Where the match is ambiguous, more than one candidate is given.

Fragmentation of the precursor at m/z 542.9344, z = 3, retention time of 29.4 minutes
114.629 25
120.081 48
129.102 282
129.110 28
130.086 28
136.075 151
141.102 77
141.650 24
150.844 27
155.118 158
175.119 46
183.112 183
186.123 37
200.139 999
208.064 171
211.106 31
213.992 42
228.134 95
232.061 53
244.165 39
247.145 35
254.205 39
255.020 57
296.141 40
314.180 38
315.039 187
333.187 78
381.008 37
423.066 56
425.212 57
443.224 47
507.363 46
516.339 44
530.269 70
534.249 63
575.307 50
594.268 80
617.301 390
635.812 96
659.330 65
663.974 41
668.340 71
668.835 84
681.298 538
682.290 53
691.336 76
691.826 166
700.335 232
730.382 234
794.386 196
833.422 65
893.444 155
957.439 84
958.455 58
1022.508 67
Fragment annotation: 175.12 -> y1 +R, 333.19 -> y3 +GT, 594.27 -> y5 +NM[Oxidation], 681.30 -> y6 +S, 794.39 -> y7 +L, 957.44 -> y8 +Y, 635.81 -> y11++ +GKQ, 700.34 -> y12++ +E, 228.13 -> b2 +NI, 833.42 -> b7, 530.27 -> y5-CH4SO, 617.30 -> y6-CH4SO, 730.38 -> y7-CH4SO, 893.44 -> y8-CH4SO, 534.25 -> y9-H2O++, 668.34 -> y12-CH4SO++, 691.34 -> y12-H2O++, 691.83 -> y12-NH3++, 211.11 -> b2-NH3, 200.14 -> a2, 186.12 -> GK internal, 314.18 -> GKQ internal, 443.22 -> EGKQ internal, 136.08 -> imm. Y
Putative IDs:
- NIEGKQYLSNM[Oxidation]GTR (confidence 99%)
Formula: C67H111N21O24S
Theoretical neutral mass: 1625.7832 Da
Explained intensity: 65%
Taxon: Homo sapiens
Neutral mass: 1625.781 Da
Order taken from the database: N1-I2, G4-Q6, N10-M11, G12-T13

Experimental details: Sampled organism(s): Homo sapiens. Proteins were subjected to digestion with trypsin. Peptide fragmentation: HCD.